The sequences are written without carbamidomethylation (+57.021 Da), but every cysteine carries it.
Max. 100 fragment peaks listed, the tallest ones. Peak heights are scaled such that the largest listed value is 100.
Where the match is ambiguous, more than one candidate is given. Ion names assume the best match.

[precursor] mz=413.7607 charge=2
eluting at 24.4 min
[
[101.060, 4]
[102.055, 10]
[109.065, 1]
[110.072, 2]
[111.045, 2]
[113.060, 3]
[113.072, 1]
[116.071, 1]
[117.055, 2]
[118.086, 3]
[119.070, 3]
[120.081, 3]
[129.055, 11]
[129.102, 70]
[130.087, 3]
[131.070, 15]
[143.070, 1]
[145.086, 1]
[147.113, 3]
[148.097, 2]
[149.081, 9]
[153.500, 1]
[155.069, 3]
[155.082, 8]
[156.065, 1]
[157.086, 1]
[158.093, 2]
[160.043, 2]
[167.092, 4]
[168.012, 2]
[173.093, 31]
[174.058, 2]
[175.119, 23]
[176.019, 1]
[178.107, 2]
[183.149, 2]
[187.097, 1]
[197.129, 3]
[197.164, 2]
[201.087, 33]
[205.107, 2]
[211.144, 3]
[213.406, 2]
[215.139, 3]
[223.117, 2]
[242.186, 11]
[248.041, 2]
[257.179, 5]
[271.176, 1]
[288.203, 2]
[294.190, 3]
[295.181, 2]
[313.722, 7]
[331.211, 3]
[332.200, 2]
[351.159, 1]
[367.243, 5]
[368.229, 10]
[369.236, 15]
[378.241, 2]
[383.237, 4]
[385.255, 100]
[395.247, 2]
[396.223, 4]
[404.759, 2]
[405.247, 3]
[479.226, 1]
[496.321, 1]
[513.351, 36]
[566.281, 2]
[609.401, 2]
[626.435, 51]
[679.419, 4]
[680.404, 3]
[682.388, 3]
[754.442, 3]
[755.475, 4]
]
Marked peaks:
| m/z | ion |
|---|---|
| 175.12 | y1 |
| 288.20 | y2 |
| 385.26 | y3 |
| 513.35 | y4 |
| 257.18 | y4^2 |
| 626.44 | y5 |
| 313.72 | y5^2 |
| 755.48 | y6 |
| 378.24 | y6^2 |
| 201.09 | b2 |
| 158.09 | y1-NH3 |
| 271.18 | y2-NH3 |
| 367.24 | y3-H2O |
| 368.23 | y3-NH3 |
| 496.32 | y4-NH3 |
| 369.24 | y6-H2O^2 |
| 173.09 | a2 |
| 404.76 | prec-H2O^2 |
| 405.25 | prec-NH3^2 |
| 183.15 | internal PL-CO |
| 211.14 | internal PL |
| 242.19 | internal LK |
| 102.06 | imm E |
Proposed peptide: AELKPLR - very high
Cleavages seen: 6 of 6 | Protein: Biotin--protein ligase (HLCS, P50747) | Residues: 626-632 | Residues the ladder does not order: none

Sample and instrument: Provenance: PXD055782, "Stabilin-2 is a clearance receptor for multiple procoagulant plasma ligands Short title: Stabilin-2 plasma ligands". Taxon: Homo sapiens. Sample details: material: cultured cells incubated with human plasma; treatment: human plasma and biotin (TurboID proximity labeling); extract: streptavidin pull-down of biotinylated proteins. Proteins were proteolysed with trypsin. The spectra come from Q Exactive, and fragmentation was by HCD.